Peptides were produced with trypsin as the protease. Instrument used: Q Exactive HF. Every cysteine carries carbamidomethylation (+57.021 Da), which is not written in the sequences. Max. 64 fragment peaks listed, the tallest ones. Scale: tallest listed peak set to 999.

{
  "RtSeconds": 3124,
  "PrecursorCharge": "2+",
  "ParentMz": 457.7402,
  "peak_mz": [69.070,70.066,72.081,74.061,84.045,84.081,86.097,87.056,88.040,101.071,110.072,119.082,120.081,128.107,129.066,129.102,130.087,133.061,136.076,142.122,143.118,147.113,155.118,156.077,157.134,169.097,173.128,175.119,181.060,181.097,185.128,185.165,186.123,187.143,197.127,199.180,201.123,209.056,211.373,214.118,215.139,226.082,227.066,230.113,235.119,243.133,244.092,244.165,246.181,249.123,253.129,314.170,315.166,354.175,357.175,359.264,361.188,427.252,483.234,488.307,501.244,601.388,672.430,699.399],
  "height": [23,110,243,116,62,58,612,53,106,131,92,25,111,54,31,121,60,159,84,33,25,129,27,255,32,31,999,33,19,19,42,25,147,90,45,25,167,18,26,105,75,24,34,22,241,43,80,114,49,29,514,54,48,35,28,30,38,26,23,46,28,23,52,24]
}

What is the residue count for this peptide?
The peptide is 8 residues long.

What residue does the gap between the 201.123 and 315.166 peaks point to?
It works out to 114.043, which fits asparagine (N) (residue mass 114.043).

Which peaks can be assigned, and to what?
y1 (156.08) | y2 (253.13) | y3 (354.18) | y4 (501.24) | b2 (201.12) | b3 (315.17) | y2-H2O (235.12) | y4-H2O (483.23) | a1 (74.06) | a2 (173.13) | int(VN-CO) (186.12) | int(VN) (214.12) | int(FT) (249.12) | int(NVF) (361.19) | Imm-P (70.07) | Imm-V (72.08) | Imm-N (87.06) | Imm-H (110.07) | Imm-F (120.08)

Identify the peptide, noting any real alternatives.
TVNVFTPH (confidence 99%)

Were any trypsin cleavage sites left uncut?
No missed sites.

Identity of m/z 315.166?
The signal at m/z 315.166 is annotated b3: the first 3 residues (TVN), charge 1+.

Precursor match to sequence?
That is an error of +0.1 ppm, since the calculated m/z is 457.7402.

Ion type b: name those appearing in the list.
b2 and b3.